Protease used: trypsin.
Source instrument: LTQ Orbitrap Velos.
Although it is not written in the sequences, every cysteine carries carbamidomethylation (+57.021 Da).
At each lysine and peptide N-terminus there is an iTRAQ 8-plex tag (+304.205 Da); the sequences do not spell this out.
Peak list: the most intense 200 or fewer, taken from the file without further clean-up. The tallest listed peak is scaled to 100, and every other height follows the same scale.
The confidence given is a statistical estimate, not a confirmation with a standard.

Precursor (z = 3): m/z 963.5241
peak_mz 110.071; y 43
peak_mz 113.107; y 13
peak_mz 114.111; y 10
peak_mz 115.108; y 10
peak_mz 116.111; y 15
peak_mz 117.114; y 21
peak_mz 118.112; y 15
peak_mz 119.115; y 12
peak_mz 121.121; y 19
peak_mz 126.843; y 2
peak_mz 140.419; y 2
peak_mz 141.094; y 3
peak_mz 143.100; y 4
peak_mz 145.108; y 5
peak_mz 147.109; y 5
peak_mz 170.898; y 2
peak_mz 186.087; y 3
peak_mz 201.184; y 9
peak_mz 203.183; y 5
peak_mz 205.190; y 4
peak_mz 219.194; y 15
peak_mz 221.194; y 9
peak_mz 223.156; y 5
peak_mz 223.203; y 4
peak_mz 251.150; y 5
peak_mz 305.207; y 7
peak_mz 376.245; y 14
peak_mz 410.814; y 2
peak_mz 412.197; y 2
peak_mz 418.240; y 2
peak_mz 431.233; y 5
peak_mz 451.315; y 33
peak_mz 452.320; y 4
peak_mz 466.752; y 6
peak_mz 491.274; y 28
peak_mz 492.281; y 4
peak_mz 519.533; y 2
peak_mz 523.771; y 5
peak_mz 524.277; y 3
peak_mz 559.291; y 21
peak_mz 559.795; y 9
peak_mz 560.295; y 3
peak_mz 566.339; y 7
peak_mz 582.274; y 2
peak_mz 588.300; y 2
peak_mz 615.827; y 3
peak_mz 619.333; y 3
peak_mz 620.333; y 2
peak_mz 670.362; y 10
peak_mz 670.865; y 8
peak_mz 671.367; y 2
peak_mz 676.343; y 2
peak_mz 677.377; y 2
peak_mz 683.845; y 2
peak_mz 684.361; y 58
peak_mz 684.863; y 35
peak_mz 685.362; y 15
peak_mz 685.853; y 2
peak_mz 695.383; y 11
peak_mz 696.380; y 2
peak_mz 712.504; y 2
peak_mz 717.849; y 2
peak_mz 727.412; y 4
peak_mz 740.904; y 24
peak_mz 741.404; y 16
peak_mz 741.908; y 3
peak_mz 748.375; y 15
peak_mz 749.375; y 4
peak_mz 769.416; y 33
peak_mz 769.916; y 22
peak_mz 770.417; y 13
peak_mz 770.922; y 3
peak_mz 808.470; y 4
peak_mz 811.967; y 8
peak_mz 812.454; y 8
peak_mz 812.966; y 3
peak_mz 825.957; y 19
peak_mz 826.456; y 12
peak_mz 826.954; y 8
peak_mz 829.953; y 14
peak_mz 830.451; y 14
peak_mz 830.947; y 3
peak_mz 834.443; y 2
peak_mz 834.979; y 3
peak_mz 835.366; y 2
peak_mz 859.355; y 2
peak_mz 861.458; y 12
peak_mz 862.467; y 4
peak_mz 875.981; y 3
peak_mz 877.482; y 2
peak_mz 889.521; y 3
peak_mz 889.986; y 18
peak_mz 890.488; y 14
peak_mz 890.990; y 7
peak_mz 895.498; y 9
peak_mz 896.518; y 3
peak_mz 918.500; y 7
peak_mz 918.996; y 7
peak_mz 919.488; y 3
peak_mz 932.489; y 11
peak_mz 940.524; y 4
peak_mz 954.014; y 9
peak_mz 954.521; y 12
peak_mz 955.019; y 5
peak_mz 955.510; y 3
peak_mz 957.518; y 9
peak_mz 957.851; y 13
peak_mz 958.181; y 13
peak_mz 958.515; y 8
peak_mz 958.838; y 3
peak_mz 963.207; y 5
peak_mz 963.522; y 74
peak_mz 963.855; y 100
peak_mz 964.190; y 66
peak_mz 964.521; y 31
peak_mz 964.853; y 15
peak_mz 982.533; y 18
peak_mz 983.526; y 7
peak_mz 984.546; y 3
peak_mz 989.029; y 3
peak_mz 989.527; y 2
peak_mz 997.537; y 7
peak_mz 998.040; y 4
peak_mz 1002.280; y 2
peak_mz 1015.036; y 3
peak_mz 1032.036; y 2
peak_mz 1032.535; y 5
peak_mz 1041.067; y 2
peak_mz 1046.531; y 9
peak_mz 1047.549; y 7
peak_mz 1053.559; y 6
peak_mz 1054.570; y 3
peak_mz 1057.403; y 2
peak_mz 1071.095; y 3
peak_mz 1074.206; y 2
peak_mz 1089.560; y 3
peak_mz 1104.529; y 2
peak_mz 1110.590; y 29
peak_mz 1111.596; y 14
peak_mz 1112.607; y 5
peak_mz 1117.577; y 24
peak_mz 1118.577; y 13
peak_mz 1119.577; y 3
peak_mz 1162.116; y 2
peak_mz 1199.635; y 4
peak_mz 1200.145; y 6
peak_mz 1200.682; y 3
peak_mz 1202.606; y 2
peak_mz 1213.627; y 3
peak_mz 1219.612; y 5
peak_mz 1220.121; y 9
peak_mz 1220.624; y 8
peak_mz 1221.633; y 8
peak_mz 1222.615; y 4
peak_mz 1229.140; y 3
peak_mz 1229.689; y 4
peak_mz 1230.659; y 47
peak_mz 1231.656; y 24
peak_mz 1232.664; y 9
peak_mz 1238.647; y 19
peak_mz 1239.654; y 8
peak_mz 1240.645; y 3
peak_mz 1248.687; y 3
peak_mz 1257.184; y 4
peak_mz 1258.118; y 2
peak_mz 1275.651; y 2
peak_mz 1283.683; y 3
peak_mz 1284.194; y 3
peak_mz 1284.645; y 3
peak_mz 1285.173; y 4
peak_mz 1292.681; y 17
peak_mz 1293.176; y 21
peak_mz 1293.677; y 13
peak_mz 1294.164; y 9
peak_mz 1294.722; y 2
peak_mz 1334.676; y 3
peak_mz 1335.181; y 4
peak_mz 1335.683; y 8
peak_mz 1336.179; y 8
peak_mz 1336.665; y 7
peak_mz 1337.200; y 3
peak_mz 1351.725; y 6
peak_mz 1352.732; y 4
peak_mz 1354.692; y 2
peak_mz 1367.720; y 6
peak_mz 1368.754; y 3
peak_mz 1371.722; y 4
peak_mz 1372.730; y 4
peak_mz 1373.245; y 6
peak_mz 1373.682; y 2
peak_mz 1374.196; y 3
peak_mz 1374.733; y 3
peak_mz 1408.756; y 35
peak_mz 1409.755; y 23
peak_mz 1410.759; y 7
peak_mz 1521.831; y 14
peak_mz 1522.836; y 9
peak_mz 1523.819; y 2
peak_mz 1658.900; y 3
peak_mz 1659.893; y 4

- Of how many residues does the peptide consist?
  Peptide length = 22 residues.

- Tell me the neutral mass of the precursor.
  Taking the proton mass 1.00728 off the m/z and then multiplying by 3 gives 2887.550 Da.

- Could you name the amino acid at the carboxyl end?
  Lysine (K)

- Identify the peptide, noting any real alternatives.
  ADQEIANALHLGLQGASSIEDK (high)

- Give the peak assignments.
  451.315 y1, 566.339 y2, 695.383 y3, 808.470 y4, 895.498 y5, 982.533 y6, 1053.559 y7, 1110.590 y8, 1238.647 y9, 1351.725 y10, 1408.756 y11, 1521.831 y12, 1658.900 y13, 829.953 y13^2, 1071.095 y18^2, 1199.635 y20^2, 376.245 b1, 491.274 b2, 619.333 b3, 748.375 b4, 861.458 b5, 932.489 b6, 1046.531 b7, 1117.577 b8, 1230.659 b9, 1367.720 b10, 684.361 b10^2, 740.904 b11^2, 769.416 b12^2, 825.957 b13^2, 889.986 b14^2, 918.500 b15^2, 954.014 b16^2, 997.537 b17^2, 1162.116 b20^2, 1219.612 b21^2, 677.377 y3-H2O, 877.482 y5-H2O, 1221.633 y9-NH3, 1213.627 b9-NH3, 989.029 b17-NH3^2, 1032.036 b18-H2O^2, 1032.535 b18-NH3^2, 957.518 p-H2O^3, 963.522 p^3, 186.087 int AN, 223.156 int LH-CO, 251.150 int LH, 110.071 imm(H), 113.107 reporter, 114.111 reporter, 115.108 reporter, 116.111 reporter, 117.114 reporter, 118.112 reporter, 119.115 reporter, 121.121 reporter, 452.320 y1 isotope, 492.281 b2 isotope, 620.333 b3 isotope, 684.863 b10^2 isotope, 685.362 b10^2 2nd isotope, 696.380 y3 isotope, 741.404 b11^2 isotope, 741.908 b11^2 2nd isotope, 749.375 b4 isotope, 769.916 b12^2 isotope, 770.417 b12^2 2nd isotope, 770.922 b12^2 3rd isotope, 826.456 b13^2 isotope, 826.954 b13^2 2nd isotope, 830.451 y13^2 isotope, 830.947 y13^2 2nd isotope, 862.467 b5 isotope, 890.488 b14^2 isotope, 890.990 b14^2 2nd isotope, 918.996 b15^2 isotope, 954.521 b16^2 isotope, 955.019 b16^2 2nd isotope, 957.851 p-H2O^3 isotope, 958.181 p-H2O^3 2nd isotope, 958.515 p-H2O^3 3rd isotope, 963.855 p^3 isotope, 964.190 p^3 2nd isotope, 964.521 p^3 3rd isotope, 989.527 b17-NH3^2 isotope, 998.040 b17^2 isotope, 1054.570 y7 isotope, 1111.596 y8 isotope, 1112.607 y8 2nd isotope, 1118.577 b8 isotope, 1119.577 b8 2nd isotope, 1200.145 y20^2 isotope, 1220.121 b21^2 isotope, 1220.624 b21^2 2nd isotope, 1231.656 b9 isotope, 1232.664 b9 2nd isotope, 1239.654 y9 isotope, 1352.732 y10 isotope, 1409.755 y11 isotope, 1410.759 y11 2nd isotope, 1522.836 y12 isotope, 1659.893 y13 isotope

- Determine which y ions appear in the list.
  y1, y2, y3, y4, y5, y6, y7, y8, y9, y10, y11, y12, y13, y18 and y20.

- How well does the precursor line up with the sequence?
  The mass error is +0.1 ppm, as the calculated m/z is 963.5240.